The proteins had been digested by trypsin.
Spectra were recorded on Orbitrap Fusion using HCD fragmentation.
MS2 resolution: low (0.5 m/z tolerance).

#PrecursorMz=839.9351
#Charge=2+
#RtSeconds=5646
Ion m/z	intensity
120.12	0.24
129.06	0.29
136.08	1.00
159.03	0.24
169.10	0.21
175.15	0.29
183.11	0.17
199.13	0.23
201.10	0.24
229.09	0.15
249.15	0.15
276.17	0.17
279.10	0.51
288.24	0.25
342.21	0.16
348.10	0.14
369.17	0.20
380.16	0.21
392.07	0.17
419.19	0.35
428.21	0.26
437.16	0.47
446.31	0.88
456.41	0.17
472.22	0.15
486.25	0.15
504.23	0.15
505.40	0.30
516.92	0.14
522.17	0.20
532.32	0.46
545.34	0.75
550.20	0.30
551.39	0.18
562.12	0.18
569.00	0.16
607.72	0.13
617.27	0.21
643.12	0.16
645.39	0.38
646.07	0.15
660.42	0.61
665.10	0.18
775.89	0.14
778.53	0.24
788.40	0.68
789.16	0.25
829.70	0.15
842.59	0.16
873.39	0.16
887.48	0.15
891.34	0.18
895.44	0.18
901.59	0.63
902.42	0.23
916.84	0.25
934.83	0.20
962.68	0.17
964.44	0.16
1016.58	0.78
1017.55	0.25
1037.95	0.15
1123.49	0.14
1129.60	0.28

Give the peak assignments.
175.15: y1 | 288.24: y2 | 446.31: y4 | 545.34: y5 | 660.42: y6 | 788.40: y7 | 901.59: y8 | 1016.58: y9 | 1129.60: y10 | 159.03: b2 | 437.16: b4 | 550.20: b5 | 778.53: b7 | 891.34: b8 | 419.19: b4-H2O | 532.32: b5-H2O | 645.39: b6-H2O | 873.39: b8-H2O | 136.08: imm. Y | 902.42: y8 M+1 | 1017.55: y9 M+1

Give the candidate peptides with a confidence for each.
GTYDLLDLQDVGTIR [very high, 99%]

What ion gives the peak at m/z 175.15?
m/z 175.15, ion y1, the last residue (R), charge 1+.

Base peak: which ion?
The ion at m/z 136.08 is imm. Y, corresponding to the immonium ion of tyrosine.

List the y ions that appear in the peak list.
y1, y2, y4, y5, y6, y7, y8, y9 and y10.

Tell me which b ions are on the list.
b2, b4, b5, b7 and b8.